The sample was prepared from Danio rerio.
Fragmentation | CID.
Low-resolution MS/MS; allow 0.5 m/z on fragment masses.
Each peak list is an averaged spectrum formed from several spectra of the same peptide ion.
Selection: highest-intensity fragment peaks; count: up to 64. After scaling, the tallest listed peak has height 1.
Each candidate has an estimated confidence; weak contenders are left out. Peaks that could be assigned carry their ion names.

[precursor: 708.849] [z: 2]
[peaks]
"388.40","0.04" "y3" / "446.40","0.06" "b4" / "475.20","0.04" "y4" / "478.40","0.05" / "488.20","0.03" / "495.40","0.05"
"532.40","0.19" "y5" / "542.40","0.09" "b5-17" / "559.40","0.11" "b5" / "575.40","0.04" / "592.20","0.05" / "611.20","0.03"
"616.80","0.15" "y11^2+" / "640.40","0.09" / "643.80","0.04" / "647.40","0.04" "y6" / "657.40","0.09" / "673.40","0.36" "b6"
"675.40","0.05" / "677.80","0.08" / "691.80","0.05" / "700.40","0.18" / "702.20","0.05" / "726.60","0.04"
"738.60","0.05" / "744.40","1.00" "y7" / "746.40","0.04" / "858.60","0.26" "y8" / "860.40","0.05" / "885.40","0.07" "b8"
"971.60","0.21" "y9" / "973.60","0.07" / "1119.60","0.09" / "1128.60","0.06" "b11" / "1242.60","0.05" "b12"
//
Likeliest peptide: ANIM(ox)LNPDGSVNR (very strong)
Matched intensity: 69%; Bond coverage: 10 of 12